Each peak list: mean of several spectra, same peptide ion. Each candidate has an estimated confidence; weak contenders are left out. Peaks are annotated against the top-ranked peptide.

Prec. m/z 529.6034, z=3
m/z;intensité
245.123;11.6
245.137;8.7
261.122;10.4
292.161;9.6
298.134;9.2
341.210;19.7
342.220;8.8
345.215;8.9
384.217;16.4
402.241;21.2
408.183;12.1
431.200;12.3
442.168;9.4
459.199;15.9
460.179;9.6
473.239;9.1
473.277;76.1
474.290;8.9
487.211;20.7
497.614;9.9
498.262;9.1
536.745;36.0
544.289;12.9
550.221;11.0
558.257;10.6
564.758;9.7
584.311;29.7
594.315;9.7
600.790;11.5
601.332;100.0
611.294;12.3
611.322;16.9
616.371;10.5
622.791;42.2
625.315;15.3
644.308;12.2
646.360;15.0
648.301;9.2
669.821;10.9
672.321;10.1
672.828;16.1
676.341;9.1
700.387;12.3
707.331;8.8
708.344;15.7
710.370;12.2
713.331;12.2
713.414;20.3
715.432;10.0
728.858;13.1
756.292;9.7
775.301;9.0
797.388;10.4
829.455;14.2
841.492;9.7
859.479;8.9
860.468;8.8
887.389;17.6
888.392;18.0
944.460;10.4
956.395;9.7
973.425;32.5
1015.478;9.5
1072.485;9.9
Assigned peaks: 345.215 = y3, 402.241 = y4, 431.200 = a5, 459.199 = b5, 460.179 = internal-C[Carbamidomethyl]IAD, 473.277 = y5, 584.311 = y6-NH3, 601.332 = y6, 625.315 = b7-H2O, 700.387 = y7, 829.455 = y8, 887.389 = b9, 888.392 = b9 13C, 944.460 = y9, 1015.478 = y10
Candidate: AGGLC[Carbamidomethyl]IADEVQAGVAR
Reliability: 0.99
PTMs: carbamidomethylation on C5; Chemical formula: C65H111N21O23S; Intensity explained: 37%

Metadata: Organism(s): Zea mays. Method used for fragmentation: CID.